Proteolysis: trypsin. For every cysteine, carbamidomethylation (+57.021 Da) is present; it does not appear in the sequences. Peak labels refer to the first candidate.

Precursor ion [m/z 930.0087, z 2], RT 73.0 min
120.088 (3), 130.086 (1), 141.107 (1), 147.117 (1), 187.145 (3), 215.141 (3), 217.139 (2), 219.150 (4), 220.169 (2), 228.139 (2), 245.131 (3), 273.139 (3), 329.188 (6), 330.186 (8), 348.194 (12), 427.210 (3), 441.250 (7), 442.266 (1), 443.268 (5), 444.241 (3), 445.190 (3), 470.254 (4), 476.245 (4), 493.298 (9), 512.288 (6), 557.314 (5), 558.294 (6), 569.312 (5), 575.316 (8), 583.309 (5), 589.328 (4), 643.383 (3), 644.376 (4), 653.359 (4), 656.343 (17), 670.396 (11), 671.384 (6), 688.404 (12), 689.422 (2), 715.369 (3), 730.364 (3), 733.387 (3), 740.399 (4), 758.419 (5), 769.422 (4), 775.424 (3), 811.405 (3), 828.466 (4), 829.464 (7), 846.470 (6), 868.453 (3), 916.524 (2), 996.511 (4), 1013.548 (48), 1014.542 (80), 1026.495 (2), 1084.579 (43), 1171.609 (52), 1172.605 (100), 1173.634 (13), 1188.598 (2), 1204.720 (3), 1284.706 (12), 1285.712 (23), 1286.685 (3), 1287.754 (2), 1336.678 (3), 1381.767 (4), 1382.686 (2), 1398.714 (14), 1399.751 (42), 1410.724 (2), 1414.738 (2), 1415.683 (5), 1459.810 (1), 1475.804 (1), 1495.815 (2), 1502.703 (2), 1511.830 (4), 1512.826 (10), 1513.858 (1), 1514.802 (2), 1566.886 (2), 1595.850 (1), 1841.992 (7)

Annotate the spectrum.
441.250 is y3; 569.312 is y4; 656.343 is y5; 769.422 is y6; 1013.548 is y8; 1084.579 is y9; 1171.609 is y10; 1284.706 is y11; 1398.714 is y12; 1511.830 is y13; 348.194 is b3; 575.316 is b5; 688.404 is b6; 775.424 is b7; 846.470 is b8; 130.086 is y1-NH3; 996.511 is y8-NH3; 1595.850 is y14-NH3; 330.186 is b3-H2O; 443.268 is b4-H2O; 557.314 is b5-H2O; 558.294 is b5-NH3; 670.396 is b6-H2O; 671.384 is b6-NH3; 758.419 is b7-NH3; 828.466 is b8-H2O; 219.150 is a2; 442.266 is int TLNL

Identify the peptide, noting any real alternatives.
VFTLNLSAPFISQFFK (99%)

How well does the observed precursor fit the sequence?
Theoretical m/z = 930.0087, thus error = 0.0 ppm.

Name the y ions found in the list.
y3, y4, y5, y6, y8, y9, y10, y11, y12 and y13.

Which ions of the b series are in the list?
b3, b5, b6, b7 and b8.

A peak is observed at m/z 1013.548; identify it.
That peak, m/z 1013.548, is y8: the last 8 residues (PFISQFFK), charge 1+.